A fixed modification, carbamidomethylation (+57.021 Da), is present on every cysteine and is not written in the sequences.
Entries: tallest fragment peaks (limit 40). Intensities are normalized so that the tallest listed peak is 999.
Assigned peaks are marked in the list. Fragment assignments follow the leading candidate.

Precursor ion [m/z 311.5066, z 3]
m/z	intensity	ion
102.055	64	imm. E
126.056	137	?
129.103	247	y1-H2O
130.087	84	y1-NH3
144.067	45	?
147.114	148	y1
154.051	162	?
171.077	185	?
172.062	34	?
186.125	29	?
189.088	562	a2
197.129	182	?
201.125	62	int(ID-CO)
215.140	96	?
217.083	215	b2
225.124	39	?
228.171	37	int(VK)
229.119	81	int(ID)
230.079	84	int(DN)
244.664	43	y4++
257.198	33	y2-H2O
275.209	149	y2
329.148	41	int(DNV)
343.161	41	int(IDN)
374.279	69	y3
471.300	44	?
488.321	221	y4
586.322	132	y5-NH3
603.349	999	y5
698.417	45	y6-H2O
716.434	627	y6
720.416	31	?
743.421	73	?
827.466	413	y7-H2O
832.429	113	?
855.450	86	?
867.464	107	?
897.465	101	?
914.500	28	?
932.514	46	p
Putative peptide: SEIDNVKK
Estimated confidence: 99%
PTMs: none
Formula: C39H69N11O15
Calculated monoisotopic mass: 931.4975 Da
Precursor error: +0.5 ppm
Bonds covered: 6 of 7
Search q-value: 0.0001
From protein: Keratin, type II cytoskeletal 1 (KRT1, P04264)
Protein positions: 410-417
Species: Homo sapiens
Precursor neutral mass: 931.498 Da
Order taken from the database: S1-E2

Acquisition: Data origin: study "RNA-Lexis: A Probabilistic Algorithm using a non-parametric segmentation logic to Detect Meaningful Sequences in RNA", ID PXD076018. Source organism: Homo sapiens. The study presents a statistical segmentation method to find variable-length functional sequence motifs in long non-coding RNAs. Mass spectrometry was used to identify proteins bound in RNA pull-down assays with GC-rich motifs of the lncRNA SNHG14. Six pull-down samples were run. Proteolysis: trypsin. Instrument = Orbitrap Exploris 480. Fragments with a clear isotope pattern were recalculated as singly charged ions.